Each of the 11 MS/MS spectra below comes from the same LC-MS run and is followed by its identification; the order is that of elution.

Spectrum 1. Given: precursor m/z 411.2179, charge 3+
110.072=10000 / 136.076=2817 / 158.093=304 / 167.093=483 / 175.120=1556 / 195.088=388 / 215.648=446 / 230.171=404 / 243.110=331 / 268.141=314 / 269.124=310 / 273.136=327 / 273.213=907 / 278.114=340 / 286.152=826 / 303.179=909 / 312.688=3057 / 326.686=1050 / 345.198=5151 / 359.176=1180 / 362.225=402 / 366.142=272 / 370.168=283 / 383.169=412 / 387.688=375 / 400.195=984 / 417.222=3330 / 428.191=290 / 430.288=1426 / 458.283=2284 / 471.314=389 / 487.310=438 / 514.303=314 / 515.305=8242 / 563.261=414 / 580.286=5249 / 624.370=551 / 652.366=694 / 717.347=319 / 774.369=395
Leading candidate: [TMT6plex]-DIGHYNQR
P(correct): 0.99
Mods: a TMT 6/10/11-plex tag on the N-terminus
Elemental formula: C50[13C]4H83N16[15N]O16
Theoretical neutral mass: 1230.6308 Da
Precursor error: +0.8 ppm
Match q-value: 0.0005
Peak annotations:
mz,ion
110.072,imm(H)
136.076,imm(Y)
158.093,y1-17
167.093,int GH-28
175.120,y1
195.088,int GH
230.171,whole tag
243.110,int NQ
278.114,int YN
286.152,y2-17
303.179,y2
326.686,b4^2
345.198,b1
359.176,y5^2
387.688,y6^2
400.195,y3-17
417.222,y3
430.288,a2
458.283,b2
487.310,a3
515.305,b3
563.261,y4-17
580.286,y4
624.370,a4
652.366,b4
717.347,y5
774.369,y6

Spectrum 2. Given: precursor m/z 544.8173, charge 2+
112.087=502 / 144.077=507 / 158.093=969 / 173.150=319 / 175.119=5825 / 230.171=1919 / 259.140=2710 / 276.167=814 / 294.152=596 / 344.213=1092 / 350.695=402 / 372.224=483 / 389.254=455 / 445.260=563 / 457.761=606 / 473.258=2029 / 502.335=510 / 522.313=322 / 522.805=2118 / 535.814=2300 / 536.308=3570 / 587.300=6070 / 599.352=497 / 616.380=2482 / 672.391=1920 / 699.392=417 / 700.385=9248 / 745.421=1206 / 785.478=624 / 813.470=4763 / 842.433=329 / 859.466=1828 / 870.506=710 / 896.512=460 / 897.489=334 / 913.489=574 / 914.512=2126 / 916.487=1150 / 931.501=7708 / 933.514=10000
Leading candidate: [TMT6plex]-NENLITR
P(correct): 0.99
Mods: a TMT 6/10/11-plex tag on the N-terminus
Elemental formula: C43[13C]4H82N13[15N]O15
Theoretical neutral mass: 1087.6189 Da
Precursor error: +1.1 ppm
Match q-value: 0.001
Peak annotations:
mz,ion
112.087,imm(R-17)
158.093,y1-17
175.119,y1
230.171,whole tag
259.140,y2-17
276.167,y2
344.213,b1
372.224,y3-17
389.254,y3
445.260,a2
473.258,b2
502.335,y4
535.814,precursor-18^2
536.308,precursor-17^2
587.300,b3
599.352,y5-17
616.380,y5
672.391,a4
700.385,b4
745.421,y6
785.478,a5
813.470,b5
896.512,b6-18
897.489,b6-17
914.512,b6

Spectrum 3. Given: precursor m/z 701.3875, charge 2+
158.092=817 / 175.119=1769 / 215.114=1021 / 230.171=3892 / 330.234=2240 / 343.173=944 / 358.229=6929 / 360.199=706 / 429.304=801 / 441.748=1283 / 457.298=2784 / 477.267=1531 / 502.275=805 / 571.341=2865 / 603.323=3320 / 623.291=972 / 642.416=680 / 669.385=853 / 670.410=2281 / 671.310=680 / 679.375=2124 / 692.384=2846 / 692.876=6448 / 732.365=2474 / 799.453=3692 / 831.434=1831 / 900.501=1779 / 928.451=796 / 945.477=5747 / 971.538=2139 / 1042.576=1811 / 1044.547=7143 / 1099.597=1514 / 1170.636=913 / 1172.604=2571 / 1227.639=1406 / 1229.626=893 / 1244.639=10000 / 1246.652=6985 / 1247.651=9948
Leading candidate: [TMT6plex]-QVNVETAAGAGR
P(correct): 0.99
Mods: a TMT 6/10/11-plex tag on the N-terminus
Elemental formula: C55[13C]4H101N18[15N]O20
Theoretical neutral mass: 1400.7575 Da
Precursor error: +2.1 ppm
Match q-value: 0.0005
Peak annotations:
mz,ion
158.092,y1-17
175.119,y1
215.114,y2-17
230.171,whole tag
330.234,a1
343.173,y4-17
358.229,b1
360.199,y4
429.304,a2
457.298,b2
502.275,y6
571.341,b3
603.323,y7
642.416,a4
670.410,b4
692.384,precursor-18^2
692.876,precursor-17^2
732.365,y8
799.453,b5
831.434,y9
900.501,b6
928.451,y10-17
945.477,y10
971.538,b7
1042.576,b8
1044.547,y11
1099.597,b9
1170.636,b10

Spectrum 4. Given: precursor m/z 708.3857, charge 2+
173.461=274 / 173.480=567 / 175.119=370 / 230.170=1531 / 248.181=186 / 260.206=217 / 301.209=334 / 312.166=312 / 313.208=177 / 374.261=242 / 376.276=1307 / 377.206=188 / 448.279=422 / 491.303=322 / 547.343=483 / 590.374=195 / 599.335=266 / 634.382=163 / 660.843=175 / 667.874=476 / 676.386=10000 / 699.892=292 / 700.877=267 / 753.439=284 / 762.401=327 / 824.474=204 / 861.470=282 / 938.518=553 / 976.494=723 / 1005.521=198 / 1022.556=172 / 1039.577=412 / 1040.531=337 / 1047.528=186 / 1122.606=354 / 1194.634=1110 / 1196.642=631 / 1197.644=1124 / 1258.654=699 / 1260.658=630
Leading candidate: [TMT6plex]-M[Oxidation]TNAYVDK[TMT6plex]
P(correct): 0.90
Mods: a TMT 6/10/11-plex tag on the N-terminus, oxidation on M1 and a TMT 6/10/11-plex tag on K8
Elemental formula: C56[13C]8H104N12[15N]2O19S
Theoretical neutral mass: 1414.7532 Da
Precursor error: +2.6 ppm
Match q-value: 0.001
Peak annotations:
mz,ion
230.170,whole tag
376.276,y1
377.206,b1
491.303,y2
590.374,y3
599.335,b4-64
676.386,precursor-64^2
753.439,y4
762.401,b5-64
824.474,y5
861.470,b6-64
938.518,y6
976.494,b7-64
1039.577,y7

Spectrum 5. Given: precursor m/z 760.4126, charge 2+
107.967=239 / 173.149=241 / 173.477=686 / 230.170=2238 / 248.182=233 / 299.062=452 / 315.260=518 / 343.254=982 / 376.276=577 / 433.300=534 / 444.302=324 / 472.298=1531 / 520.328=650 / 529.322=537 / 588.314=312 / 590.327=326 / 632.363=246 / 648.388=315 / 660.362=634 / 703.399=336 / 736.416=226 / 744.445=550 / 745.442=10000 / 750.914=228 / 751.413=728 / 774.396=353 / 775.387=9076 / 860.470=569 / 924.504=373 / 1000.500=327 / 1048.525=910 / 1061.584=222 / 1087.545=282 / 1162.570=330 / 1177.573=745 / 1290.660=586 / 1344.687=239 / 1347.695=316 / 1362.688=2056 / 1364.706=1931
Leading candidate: [TMT6plex]-LEGMDPGASGK[TMT6plex]
P(correct): 0.99
Mods: a TMT 6/10/11-plex tag on the N-terminus and a TMT 6/10/11-plex tag on K11
Elemental formula: C59[13C]8H112N14[15N]2O21S
Theoretical neutral mass: 1518.8118 Da
Precursor error: -0.7 ppm
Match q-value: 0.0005
Peak annotations:
mz,ion
230.170,whole tag
315.260,a1
343.254,b1
376.276,y1
433.300,y2
444.302,a2
472.298,b2
520.328,y3
529.322,b3
632.363,a4
648.388,y5
660.362,b4
745.442,y6
751.413,precursor-18^2
775.387,b5
860.470,y7
1000.500,b8
1048.525,y9
1087.545,b9
1177.573,y10

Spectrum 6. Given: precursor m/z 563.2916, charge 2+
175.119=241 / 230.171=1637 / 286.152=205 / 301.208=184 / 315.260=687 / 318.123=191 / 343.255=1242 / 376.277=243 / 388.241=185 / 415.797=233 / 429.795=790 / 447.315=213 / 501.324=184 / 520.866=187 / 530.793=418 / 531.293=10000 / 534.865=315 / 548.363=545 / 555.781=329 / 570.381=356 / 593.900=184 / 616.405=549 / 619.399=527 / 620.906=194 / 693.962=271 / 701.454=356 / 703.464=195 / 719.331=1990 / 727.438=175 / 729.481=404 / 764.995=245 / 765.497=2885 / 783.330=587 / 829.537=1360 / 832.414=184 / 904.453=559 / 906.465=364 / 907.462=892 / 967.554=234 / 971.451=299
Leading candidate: [TMT6plex]-LPM[Oxidation]FGC[Carbamidomethyl]R
P(correct): 0.90
Mods: a TMT 6/10/11-plex tag on the N-terminus, oxidation on M3 and carbamidomethylation on C6
Elemental formula: C46[13C]4H81N12[15N]O12S2
Theoretical neutral mass: 1124.5674 Da
Precursor error: +1.1 ppm
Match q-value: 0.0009
Peak annotations:
mz,ion
175.119,y1
230.171,whole tag
315.260,a1
318.123,y2-17
343.255,b1
531.293,precursor-64^2
719.331,y6-64
727.438,b5-64
783.330,y6

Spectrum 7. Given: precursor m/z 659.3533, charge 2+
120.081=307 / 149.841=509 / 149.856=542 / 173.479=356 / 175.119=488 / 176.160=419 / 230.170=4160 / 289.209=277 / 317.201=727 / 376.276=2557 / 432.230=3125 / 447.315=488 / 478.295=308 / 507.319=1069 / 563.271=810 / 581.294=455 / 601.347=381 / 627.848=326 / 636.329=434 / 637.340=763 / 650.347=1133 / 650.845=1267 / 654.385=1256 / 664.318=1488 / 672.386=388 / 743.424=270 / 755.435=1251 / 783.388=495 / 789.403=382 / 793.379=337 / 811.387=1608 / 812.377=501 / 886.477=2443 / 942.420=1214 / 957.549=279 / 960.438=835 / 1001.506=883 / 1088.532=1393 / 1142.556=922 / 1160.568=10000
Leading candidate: [TMT6plex]-SDMTFMK[TMT6plex]
P(correct): 0.99
Mods: a TMT 6/10/11-plex tag on the N-terminus and a TMT 6/10/11-plex tag on K7
Elemental formula: C52[13C]8H98N10[15N]2O16S2
Theoretical neutral mass: 1316.6874 Da
Precursor error: +3.5 ppm
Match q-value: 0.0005
Peak annotations:
mz,ion
120.081,imm(F)
230.170,whole tag
289.209,a1
317.201,b1
376.276,y1
432.230,b2
507.319,y2
563.271,b3
650.347,precursor-18^2
650.845,precursor-17^2
654.385,y3
664.318,b4
755.435,y4
783.388,a5
793.379,b5-18
811.387,b5
886.477,y5
942.420,b6
1001.506,y6

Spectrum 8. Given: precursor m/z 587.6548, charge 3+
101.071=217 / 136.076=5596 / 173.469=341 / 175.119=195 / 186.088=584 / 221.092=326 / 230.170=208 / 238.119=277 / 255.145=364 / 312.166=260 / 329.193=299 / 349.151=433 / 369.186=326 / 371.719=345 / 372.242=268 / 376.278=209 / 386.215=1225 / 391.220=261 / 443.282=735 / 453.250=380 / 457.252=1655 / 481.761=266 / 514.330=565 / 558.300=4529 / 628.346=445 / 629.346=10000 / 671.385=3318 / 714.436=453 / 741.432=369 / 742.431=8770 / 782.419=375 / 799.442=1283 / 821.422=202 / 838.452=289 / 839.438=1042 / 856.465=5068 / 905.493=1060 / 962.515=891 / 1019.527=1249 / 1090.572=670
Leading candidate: [TMT6plex]-AAAADLYGQLTAGGPR
P(correct): 0.99
Mods: a TMT 6/10/11-plex tag on the N-terminus
Elemental formula: C74[13C]4H126N21[15N]O24
Theoretical neutral mass: 1759.9420 Da
Precursor error: +0.3 ppm
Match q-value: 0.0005
Peak annotations:
mz,ion
101.071,imm(Q)
136.076,imm(Y)
175.119,y1
186.088,int GQ
221.092,int YG
230.170,whole tag
255.145,y2-17
312.166,y3-17
329.193,y3
349.151,int YGQ
369.186,y4-17
372.242,b2
386.215,y4
391.220,y8-18^2
443.282,b3
457.252,y5
558.300,y6
629.346,b5
671.385,y7
714.436,a6
742.431,b6
782.419,y8-17
799.442,y8
838.452,y9-18
839.438,y9-17
856.465,y9
905.493,b7
962.515,b8
1019.527,y10
1090.572,b9

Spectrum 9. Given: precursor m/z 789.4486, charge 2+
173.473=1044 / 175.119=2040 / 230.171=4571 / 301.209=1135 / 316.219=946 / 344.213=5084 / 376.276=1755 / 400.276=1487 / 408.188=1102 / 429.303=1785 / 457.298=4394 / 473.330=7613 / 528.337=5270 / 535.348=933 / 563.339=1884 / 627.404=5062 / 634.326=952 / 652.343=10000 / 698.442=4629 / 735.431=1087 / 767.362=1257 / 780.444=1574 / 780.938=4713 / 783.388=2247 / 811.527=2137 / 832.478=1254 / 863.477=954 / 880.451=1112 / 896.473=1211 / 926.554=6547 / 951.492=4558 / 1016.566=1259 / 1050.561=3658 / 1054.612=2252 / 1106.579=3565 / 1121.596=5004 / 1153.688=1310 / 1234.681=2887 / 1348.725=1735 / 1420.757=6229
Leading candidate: [TMT6plex]-NLAVAIDQVYSR
P(correct): 0.99
Mods: a TMT 6/10/11-plex tag on the N-terminus
Elemental formula: C67[13C]4H117N18[15N]O21
Theoretical neutral mass: 1576.8776 Da
Precursor error: +3.2 ppm
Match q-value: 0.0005
Peak annotations:
mz,ion
175.119,y1
230.171,whole tag
316.219,a1
344.213,b1
408.188,y3-17
429.303,a2
457.298,b2
528.337,b3
627.404,b4
634.326,y5-18
652.343,y5
698.442,b5
780.444,precursor-18^2
780.938,precursor-17^2
811.527,b6
880.451,y7
926.554,b7
951.492,y8
1050.561,y9
1054.612,b8
1121.596,y10
1153.688,b9
1234.681,y11

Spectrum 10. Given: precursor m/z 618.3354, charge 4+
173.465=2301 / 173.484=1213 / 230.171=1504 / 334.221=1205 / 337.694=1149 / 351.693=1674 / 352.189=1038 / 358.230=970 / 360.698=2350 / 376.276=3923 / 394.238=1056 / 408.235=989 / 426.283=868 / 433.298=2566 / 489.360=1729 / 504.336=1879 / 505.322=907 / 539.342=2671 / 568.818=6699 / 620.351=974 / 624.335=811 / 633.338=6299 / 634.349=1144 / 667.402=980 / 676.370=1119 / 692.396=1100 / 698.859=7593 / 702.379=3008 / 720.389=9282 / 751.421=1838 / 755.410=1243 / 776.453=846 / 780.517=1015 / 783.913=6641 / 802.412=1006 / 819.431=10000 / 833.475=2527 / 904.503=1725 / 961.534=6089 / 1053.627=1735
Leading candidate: [TMT6plex]-QFNTIAGLMEGTARPDYK[TMT6plex]
P(correct): 0.99
Mods: a TMT 6/10/11-plex tag on the N-terminus and a TMT 6/10/11-plex tag on K18
Elemental formula: C104[13C]8H178N26[15N]2O32S
Theoretical neutral mass: 2469.3092 Da
Precursor error: +1.3 ppm
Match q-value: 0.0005
Peak annotations:
mz,ion
230.171,whole tag
358.230,b1
376.276,y1
539.342,y2
568.818,y8^2
624.335,y9-18^2
633.338,y9^2
692.396,a4
698.859,y10^2
702.379,b4-18
720.389,b4
751.421,y4
783.913,y12^2
819.431,y13^2
833.475,b5
904.503,b6
961.534,b7

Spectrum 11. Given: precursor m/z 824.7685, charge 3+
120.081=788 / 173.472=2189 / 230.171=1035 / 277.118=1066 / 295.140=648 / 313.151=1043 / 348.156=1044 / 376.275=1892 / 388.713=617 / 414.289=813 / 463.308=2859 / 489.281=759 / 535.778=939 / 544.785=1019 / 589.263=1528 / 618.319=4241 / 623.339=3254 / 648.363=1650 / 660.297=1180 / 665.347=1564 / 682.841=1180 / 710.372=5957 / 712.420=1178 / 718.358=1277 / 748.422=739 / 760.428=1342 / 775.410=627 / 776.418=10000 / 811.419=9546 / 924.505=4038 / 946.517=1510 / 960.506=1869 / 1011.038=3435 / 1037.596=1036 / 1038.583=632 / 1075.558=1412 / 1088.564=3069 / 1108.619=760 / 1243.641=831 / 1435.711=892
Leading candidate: [TMT6plex]-ALSM[Oxidation]QPSQFEALLTSC[Carbamidomethyl]SK[TMT6plex]
P(correct): 0.99
Mods: a TMT 6/10/11-plex tag on the N-terminus, oxidation on M4, carbamidomethylation on C16 and a TMT 6/10/11-plex tag on K18
Elemental formula: C101[13C]8H180N24[15N]2O34S2
Theoretical neutral mass: 2471.2806 Da
Precursor error: +1.2 ppm
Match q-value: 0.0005
Peak annotations:
mz,ion
120.081,imm(F)
230.171,whole tag
277.118,int FE
295.140,int QPS-18
313.151,int QPS
348.156,int FEA
376.275,y1
414.289,b2
463.308,y2
589.263,int PSQFE
623.339,y3
648.363,b4
660.297,int PSQFEA
710.372,y4
712.420,b5-64
748.422,a5
776.418,b5
811.419,y5
924.505,y6
960.506,b7
1037.596,y7
1088.564,b8
1108.619,y8
1435.711,b11

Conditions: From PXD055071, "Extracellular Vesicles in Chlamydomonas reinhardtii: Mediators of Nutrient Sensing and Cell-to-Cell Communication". Organism(s): Chlamydomonas reinhardtii. The sample: material: extracellular vesicles from culture medium. Enzymatic digestion was performed using trypsin. The mass spectrometer used was Orbitrap Fusion, with HCD as the fragmentation method.